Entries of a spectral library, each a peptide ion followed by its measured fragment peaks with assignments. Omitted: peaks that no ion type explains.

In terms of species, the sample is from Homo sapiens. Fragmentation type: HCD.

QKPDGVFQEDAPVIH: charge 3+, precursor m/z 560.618
[
[120.081,100] b2-H2O++
[156.077,57] y1
[169.133,9] internal-PV-CO
[197.128,13] internal-PV
[213.087,7] internal-PD
[226.119,4] b4-H2O++
[233.145,10] y4++
[239.150,13] b2-H2O
[240.134,13] b2-NH3
[251.149,6] y2-H2O
[258.107,4] internal-QE
[268.166,4] internal-APV
[269.160,29] y2
[270.108,8] internal-PDG
[276.134,14] internal-FQ
[284.125,4] internal-DAP
[310.212,5] internal-PVI
[341.181,11] internal-KPD
[368.230,7] y3
[369.175,14] internal-PDGV
[383.193,7] internal-DAPV
[445.721,6] y8-H2O++
[446.214,3] y8-NH3++
[465.282,41] y4
[509.235,4] b5-NH3
[516.245,4] internal-PDGVF
[519.748,4] y9-NH3++
[536.320,19] y5
[607.319,24] b6-H2O
[608.306,33] b6-NH3
[625.327,12] b6
[644.308,4] internal-PDGVFQ
[651.345,20] y6
[754.388,8] b7-H2O
[755.375,12] b7-NH3
[762.376,8] y7-H2O
[772.399,7] b7
[780.387,24] y7
[891.418,20] y8-NH3
[908.442,5] y8
]
P(correct): 0.99

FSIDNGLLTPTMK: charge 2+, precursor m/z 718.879
[
[104.054,8] M immonium
[120.081,100] F immonium
[129.103,43] y1-H2O
[130.086,8] y1-NH3
[143.118,12] internal-GL-CO
[147.113,22] y1
[171.113,7] internal-GL
[173.129,21] internal-SI-CO
[181.098,3] internal-TP-H2O
[183.113,3] internal-SI-H2O
[187.145,3] internal-LT-CO
[197.129,3] internal-LT-H2O
[199.107,3] internal-TP
[201.124,12] internal-SI
[207.113,21] a2
[215.140,3] internal-LT
[227.173,2] internal-LL
[229.119,3] internal-ID
[235.107,21] b2
[278.153,12] y2
[287.098,7] internal-DNG
[330.182,3] b3-H2O
[379.199,4] y3
[400.180,4] internal-IDNG
[458.244,12] y4-H2O
[476.254,59] y4
[577.304,19] y5
[617.259,3] b6-NH3
[690.380,12] y6
[803.472,3] y7
[860.491,9] y8
[974.530,9] y9
[1072.541,3] y10-NH3
[1089.556,14] y10
]
P(correct): 0.99